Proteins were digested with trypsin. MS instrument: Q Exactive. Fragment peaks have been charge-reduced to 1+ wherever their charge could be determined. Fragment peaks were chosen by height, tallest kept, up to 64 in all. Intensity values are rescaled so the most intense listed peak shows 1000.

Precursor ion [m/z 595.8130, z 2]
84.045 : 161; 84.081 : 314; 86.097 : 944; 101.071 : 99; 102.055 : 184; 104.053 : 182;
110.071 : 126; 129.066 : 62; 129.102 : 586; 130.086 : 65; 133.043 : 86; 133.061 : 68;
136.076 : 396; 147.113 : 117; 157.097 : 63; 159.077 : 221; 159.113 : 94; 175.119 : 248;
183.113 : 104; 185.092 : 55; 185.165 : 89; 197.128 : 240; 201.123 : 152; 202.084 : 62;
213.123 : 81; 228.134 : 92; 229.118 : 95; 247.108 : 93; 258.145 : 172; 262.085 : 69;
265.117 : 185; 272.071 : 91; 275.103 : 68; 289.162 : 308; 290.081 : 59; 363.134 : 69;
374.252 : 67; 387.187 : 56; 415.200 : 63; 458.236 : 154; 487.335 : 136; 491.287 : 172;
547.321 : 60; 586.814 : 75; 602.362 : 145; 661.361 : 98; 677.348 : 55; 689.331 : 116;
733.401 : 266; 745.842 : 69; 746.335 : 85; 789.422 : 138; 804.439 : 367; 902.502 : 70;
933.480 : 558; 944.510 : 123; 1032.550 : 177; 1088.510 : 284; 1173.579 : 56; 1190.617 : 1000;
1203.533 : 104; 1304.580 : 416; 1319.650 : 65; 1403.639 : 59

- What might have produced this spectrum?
  TGVEAMDIAKR
Confidence in the match: confident

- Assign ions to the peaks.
  y(1) at 175.119, y(3) at 374.252, y(4) at 487.335, y(5) at 602.362, y(6) at 733.401, y(7) at 804.439, y(8) at 933.480, y(9) at 1032.550, b(2) at 159.077, b(3) at 258.145, b(4) at 387.187, y(8)-H2O^2+ at 458.236, precursor-H2O^2+ at 586.814, precursor at 1190.617, E-H2O immonium at 84.045, K-NH3 immonium at 84.081, L/I immonium at 86.097, E immonium at 102.055, M immonium at 104.053

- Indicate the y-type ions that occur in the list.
  y1, y3, y4, y5, y6, y7, y8 and y9.

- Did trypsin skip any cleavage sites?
  The enzyme failed to cut after K10, giving a count of 1.

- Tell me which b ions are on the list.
  b2, b3 and b4.